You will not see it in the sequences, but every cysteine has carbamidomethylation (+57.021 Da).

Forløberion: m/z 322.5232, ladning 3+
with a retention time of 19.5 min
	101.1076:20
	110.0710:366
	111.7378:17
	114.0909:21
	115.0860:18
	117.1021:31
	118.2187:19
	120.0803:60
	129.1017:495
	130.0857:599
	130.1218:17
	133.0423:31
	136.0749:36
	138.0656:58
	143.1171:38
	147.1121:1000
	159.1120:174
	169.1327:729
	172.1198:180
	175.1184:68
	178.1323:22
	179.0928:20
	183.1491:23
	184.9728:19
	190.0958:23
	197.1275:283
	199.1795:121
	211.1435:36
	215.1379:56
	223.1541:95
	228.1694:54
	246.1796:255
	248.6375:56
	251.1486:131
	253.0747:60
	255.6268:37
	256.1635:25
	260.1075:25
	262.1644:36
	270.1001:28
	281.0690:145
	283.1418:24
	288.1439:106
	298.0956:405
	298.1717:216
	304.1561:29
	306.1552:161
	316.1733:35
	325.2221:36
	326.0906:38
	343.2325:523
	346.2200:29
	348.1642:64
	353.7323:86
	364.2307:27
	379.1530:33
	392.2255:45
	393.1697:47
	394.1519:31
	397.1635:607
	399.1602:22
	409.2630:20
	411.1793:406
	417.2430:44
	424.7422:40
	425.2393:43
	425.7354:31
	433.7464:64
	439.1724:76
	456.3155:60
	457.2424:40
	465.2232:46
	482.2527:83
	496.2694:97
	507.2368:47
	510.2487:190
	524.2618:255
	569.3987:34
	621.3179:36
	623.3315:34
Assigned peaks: 147.1121 -> y1 +K, 246.1796 -> y2 +V, 343.2325 -> y3 +P, 172.1198 -> y3++, 456.3155 -> y4 +I, 569.3987 -> y5 +L, 353.7323 -> y6++ +H, 433.7464 -> y7++ +C, 260.1075 -> b2 +VC, 397.1635 -> b3 +H, 510.2487 -> b4 +L, 255.6268 -> b4++, 623.3315 -> b5 +I, 129.1017 -> y1-H2O, 130.0857 -> y1-NH3, 228.1694 -> y2-H2O, 325.2221 -> y3-H2O, 379.1530 -> b3-H2O, 482.2527 -> a4, 169.1327 -> PV-CO internal, 183.1491 -> IP-CO internal, 197.1275 -> PV internal, 211.1435 -> IP internal, 223.1541 -> HL-CO internal, 251.1486 -> HL internal, 270.1001 -> CH-CO internal, 298.0956 -> CH internal, 364.2307 -> HLI internal, 411.1793 -> CHL internal, 524.2618 -> CHLI internal, 101.1076 -> K immonium, 110.0710 -> H immonium, 133.0423 -> C(cam) immonium
Top hit: VCHLIPVK
Reliability: confident, 99%
Mods: only the fixed ones
Elemental formula: C44H76N12O10S
Monoisotopic mass: 964.5528 Da
Precursor error: -5.2 ppm
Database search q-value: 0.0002
Measured neutral mass: 964.548 Da

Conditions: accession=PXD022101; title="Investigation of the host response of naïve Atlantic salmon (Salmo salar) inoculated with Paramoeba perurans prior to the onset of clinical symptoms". Sample from Salmo salar. Conditions of this sample: material: blood serum. The protease here was trypsin. Instrument: Q Exactive (fragmentation by HCD).